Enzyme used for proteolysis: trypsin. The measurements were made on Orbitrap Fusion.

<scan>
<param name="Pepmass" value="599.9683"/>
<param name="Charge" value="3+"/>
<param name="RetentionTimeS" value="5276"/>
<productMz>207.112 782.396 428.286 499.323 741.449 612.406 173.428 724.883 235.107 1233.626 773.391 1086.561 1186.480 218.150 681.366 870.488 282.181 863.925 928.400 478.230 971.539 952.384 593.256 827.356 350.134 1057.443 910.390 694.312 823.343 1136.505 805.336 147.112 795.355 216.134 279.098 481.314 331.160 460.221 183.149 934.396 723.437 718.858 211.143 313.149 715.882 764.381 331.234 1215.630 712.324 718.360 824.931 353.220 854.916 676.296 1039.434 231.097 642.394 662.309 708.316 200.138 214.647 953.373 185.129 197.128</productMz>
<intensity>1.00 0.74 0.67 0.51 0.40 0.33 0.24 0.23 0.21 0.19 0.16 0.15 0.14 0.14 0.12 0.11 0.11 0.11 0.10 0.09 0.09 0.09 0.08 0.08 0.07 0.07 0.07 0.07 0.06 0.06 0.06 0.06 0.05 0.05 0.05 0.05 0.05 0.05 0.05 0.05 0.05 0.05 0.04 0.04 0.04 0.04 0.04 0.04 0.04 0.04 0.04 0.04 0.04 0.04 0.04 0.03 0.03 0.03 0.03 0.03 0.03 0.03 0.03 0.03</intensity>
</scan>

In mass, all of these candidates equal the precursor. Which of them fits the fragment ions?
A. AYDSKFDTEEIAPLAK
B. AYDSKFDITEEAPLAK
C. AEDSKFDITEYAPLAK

It's A: AYDSKFDTEEIAPLAK. Compare the matched b and y ions: 23 for A, 17 for B and 8 for C.

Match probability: 0.99
Peak labels: 147.112 [y1] | 183.149 [internal PL-CO] | 185.129 [internal IA] | 200.138 [y2-H2O] | 207.112 [a2] | 211.143 [internal PL] | 214.647 [y4++] | 216.134 [internal SK] | 218.150 [y2] | 231.097 [internal TE] | 235.107 [b2] | 279.098 [internal YD] | 282.181 [internal IAP] | 313.149 [internal DSK-H2O] | 331.160 [internal DSK] | 331.234 [y3] | 350.134 [b3] | 353.220 [internal APLA] | 428.286 [y4] | 478.230 [internal DSKF] | 499.323 [y5] | 612.406 [y6] | 681.366 [y12++] | 694.312 [b6-H2O] | 712.324 [b6] | 715.882 [y13-H2O++] | 723.437 [y7-H2O] | 724.883 [y13++] | 741.449 [y7] | 773.391 [y14-H2O++] | 782.396 [y14++] | 827.356 [b7] | 854.916 [y15-H2O++] | 863.925 [y15++] | 870.488 [y8] | 910.390 [b8-H2O] | 928.400 [b8] | 971.539 [y9] | 1039.434 [b9-H2O] | 1057.443 [b9] | 1086.561 [y10] | 1186.480 [b10] | 1215.630 [y11-H2O] | 1233.626 [y11]